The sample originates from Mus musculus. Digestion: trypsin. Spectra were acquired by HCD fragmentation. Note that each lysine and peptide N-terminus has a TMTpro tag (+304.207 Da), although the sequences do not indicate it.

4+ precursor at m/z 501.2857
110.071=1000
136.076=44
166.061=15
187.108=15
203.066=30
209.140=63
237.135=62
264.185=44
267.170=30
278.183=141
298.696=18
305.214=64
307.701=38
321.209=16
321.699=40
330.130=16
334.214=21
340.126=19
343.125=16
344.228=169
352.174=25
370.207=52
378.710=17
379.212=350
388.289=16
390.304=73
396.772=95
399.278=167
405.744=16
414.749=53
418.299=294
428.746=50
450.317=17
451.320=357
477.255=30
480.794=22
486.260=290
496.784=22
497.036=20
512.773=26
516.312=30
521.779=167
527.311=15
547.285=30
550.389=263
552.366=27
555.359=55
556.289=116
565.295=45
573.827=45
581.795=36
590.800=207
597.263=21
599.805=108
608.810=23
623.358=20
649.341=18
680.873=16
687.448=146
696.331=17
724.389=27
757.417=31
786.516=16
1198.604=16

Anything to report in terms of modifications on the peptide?
None.

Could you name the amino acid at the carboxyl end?
Lysine, i.e. K.

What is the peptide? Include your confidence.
{"IHSDVDASSVHVK": "firm, 99%"}

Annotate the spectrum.
mz,ion
110.071,Imm-H
451.320,y1
379.212,b4++
418.299,b1
486.260,b6++
550.389,y2
344.228,y3++
521.779,b7++
687.448,y3
278.183,b2++
556.289,b8-H2O++
599.805,b9-H2O++
390.304,a1
305.214,intact tag
209.140,int(VH-CO)
237.135,int(VH)
555.359,b2
370.207,b4-H2O++
428.746,b5++
573.827,y8++
565.295,b8++
321.699,b3++
757.417,b4
477.255,b6-H2O++
516.312,y7++
203.066,int(SD)
724.389,y11++
512.773,b7-H2O++
608.810,b9++
480.794,y6++
496.784,prec-H2O++++
497.036,prec-H2O++++ 13C
623.358,y9++
340.126,int(HSD)
649.341,b10-H2O++
680.873,y10++
786.516,y4
1198.604,b9-H2O
330.130,int(DVD)
187.108,int(SV)